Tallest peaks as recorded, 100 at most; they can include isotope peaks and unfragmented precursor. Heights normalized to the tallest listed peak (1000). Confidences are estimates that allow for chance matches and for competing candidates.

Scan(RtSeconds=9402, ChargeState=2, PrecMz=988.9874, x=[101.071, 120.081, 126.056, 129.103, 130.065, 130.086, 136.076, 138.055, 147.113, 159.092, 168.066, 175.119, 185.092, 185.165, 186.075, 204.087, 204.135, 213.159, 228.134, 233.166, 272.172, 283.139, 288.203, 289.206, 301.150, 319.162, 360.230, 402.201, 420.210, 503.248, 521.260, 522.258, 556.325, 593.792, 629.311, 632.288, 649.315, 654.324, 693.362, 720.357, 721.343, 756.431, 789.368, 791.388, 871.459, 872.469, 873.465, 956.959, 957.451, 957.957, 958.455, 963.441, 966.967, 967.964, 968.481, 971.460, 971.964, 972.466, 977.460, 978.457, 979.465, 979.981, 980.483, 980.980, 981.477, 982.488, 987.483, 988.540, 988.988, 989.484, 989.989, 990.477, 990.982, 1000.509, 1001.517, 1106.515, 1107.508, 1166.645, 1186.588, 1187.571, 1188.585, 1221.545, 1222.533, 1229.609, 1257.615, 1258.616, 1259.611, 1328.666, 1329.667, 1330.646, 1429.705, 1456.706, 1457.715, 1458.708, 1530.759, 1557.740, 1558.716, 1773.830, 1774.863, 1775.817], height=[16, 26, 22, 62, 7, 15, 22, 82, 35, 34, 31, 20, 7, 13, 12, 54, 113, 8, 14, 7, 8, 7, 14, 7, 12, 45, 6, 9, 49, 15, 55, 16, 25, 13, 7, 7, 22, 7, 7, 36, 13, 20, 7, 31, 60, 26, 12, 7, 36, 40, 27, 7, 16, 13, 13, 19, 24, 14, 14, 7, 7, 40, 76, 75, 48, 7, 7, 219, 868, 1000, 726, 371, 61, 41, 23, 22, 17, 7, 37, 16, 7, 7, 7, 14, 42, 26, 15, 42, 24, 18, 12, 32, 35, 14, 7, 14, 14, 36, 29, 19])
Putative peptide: RSALQSIN[Deamidated]EWAAQTTDGK
Posterior probability: 0.99
Mods: deamidation on N8
Elemental formula: C83H133N25O31
Mass error: +0.2 ppm
Intensity explained: 73%
Bonds covered: 12 of 17
Protein match: Serpin H1 (SERPINH1, P50454)
Location: 167-184
Protein's organism: Homo sapiens
Measured neutral mass: 1975.960 Da
Order not fixed by the main ion series: R1-Q5, S6-I7
Fragment matches:
101.071 → Imm-Q
129.103 → y1-H2O
130.086 → y1-NH3
147.113 → y1
159.092 → Imm-W
204.135 → y2
301.150 → y3-H2O
319.162 → y3
402.201 → y4-H2O
420.210 → y4
503.248 → y5-H2O
521.260 → y5
522.258 → y5 iso1
556.325 → b5
593.792 → b10²⁺
629.311 → b11²⁺
632.288 → y6-NH3
649.315 → y6
720.357 → y7
756.431 → b7
791.388 → y8
871.459 → b8
872.469 → b8 iso1
873.465 → b8 iso2
977.460 → y9
978.457 → y9 iso1
979.465 → y9 iso2
979.981 → precursor-H2O²⁺
980.483 → precursor-NH3²⁺
980.980 → precursor-NH3²⁺ iso1
981.477 → precursor-NH3²⁺ iso2
988.988 → precursor²⁺
989.484 → precursor²⁺ iso1
989.989 → precursor²⁺ iso2
1000.509 → b9
1001.517 → b9 iso1
1106.515 → y10
1186.588 → b10
1221.545 → y11
1257.615 → b11
1258.616 → b11 iso1
1259.611 → b11 iso2
1328.666 → b12
1329.667 → b12 iso1
1456.706 → b13
1457.715 → b13 iso1
1458.708 → b13 iso2
1557.740 → b14
1773.830 → b16

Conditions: The sample analysed here came from Homo sapiens. The fragments were produced by HCD.